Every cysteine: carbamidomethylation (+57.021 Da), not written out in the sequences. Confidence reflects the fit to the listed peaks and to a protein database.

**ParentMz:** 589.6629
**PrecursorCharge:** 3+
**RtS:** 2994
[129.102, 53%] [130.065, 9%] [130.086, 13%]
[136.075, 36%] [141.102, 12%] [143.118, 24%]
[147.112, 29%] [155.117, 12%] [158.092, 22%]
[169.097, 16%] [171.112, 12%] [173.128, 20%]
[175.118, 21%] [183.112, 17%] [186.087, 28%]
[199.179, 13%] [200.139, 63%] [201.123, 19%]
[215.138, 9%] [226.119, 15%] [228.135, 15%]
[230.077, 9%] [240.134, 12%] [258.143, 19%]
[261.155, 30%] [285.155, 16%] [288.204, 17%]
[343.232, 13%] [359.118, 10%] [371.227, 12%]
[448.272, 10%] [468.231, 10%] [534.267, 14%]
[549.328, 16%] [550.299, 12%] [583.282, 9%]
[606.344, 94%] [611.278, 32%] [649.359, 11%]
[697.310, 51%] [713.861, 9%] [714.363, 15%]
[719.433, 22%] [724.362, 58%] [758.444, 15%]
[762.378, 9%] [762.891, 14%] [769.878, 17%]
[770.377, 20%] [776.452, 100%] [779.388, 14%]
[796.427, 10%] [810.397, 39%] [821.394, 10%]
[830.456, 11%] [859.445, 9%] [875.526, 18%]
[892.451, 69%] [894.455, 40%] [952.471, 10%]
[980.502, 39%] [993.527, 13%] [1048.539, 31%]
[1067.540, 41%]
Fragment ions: 129.102: y1-H2O, 130.086: y1-NH3, 147.112: y1, 173.128: a2, 183.112: b2-H2O, 201.123: b2, 228.135: internal AVG, 343.232: y3-H2O, 448.272: y4, 549.328: y5, 583.282: a6, 606.344: y6, 611.278: b6, 719.433: y7, 724.362: b7, 758.444: y8-H2O, 776.452: y8, 875.526: y9, 892.451: b9, 1048.539: b11
Interpretation: LSSGHEIPAVGLGTSTIK 0.90
PTMs: none; Theoretical neutral mass: 1765.9574 Da; Precursor mass error: +5.3 ppm; Intensity explained: 44%; Bond coverage: 10 of 17; Precursor neutral mass: 1765.967 Da; Order not shown by the fragments: L1-S2, S3-E6, P8-A9, S15-I17

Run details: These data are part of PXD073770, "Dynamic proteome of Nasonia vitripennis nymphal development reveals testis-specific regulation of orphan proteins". Source organism: Nasonia vitripennis. The digesting enzyme was trypsin. Instrument of acquisition: Q Exactive HF.